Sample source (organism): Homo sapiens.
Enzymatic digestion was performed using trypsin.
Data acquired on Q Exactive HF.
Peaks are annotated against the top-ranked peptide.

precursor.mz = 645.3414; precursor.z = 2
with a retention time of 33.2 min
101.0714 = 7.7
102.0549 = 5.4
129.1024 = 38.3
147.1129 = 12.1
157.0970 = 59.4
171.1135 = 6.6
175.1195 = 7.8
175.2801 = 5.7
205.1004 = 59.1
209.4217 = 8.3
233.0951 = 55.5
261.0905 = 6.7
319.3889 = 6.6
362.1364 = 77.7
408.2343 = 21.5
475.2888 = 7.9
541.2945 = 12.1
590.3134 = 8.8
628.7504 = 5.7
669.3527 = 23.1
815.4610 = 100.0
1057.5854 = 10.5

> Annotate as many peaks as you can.
y1 +K at 147.1129 | y4 +SLQ at 475.2888 | y5 +D at 590.3134 | y7 +PK at 815.4610 | y7++ at 408.2343 | y9 +EI at 1057.5854 | b2 +TM at 233.0951 | b3 +E at 362.1364 | y1-H2O at 129.1024 | a2 at 205.1004 | internal ME at 261.0905 | internal PKDSL at 541.2945 | internal PKDSLQ at 669.3527 | imm. Q at 101.0714 | imm. E at 102.0549

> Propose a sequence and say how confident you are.
* TMEIPKDSLQK	secure

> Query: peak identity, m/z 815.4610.
The peak at m/z 815.4610 is assigned to y7, which represents the last 7 residues (PKDSLQK), charge 1+.

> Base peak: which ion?
The ion y7 accounts for m/z 815.4610: the last 7 residues (PKDSLQK), charge 1+.

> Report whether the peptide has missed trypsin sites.
Total missed: 1 (after K6).

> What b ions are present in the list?
b2 and b3.